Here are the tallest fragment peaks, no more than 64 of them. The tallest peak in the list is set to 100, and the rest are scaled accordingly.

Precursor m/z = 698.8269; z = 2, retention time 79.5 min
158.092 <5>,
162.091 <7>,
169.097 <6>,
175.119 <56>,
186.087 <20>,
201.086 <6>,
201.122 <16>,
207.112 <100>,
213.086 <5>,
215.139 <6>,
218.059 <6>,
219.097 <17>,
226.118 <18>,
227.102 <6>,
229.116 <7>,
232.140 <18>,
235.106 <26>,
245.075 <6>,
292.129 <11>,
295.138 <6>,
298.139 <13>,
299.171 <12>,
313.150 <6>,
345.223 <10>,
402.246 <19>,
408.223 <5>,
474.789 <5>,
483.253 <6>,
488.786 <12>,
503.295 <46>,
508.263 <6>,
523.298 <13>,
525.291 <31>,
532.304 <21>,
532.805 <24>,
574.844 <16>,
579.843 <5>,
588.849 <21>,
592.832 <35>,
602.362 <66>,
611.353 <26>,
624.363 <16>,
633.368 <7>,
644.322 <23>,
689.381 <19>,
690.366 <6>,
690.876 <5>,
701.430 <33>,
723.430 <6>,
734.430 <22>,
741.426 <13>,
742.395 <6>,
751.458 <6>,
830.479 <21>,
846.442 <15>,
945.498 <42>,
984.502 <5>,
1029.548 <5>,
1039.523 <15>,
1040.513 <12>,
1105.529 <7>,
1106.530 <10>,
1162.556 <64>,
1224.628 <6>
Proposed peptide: SFGC(+57.02)DEVVTGIGR
Confidence: secure
Modifications: carbamidomethylation on C4
Precursor mass error: -4.3 ppm
Protein match: Amidohydrolase family protein (SPO2810, Q5LPN8)
Location: 44-56
Neutral mass: 1395.639 Da
Order not fixed by the main ion series: S1-F2
Fragment assignments: 158.092 [y1-NH3], 175.119 [y1], 201.122 [int(VT)], 207.112 [a2], 218.059 [int(GC(+57.02))], 229.116 [int(EV)], 232.140 [y2], 235.106 [b2], 245.075 [int(DE)], 292.129 [b3], 345.223 [y3], 402.246 [y4], 503.295 [y5], 602.362 [y6], 701.430 [y7], 830.479 [y8], 945.498 [y9], 1105.529 [y10], 1162.556 [y11]

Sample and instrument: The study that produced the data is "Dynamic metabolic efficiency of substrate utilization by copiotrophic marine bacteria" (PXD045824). Organisms in this study: Alteromonas macleodii and Ruegeria pomeroyi DSS-3. Recorded for this sample: strain: DSS-3; material: cells; medium: acetate. Enzyme: trypsin. The experiment used Orbitrap Fusion as its mass spectrometer.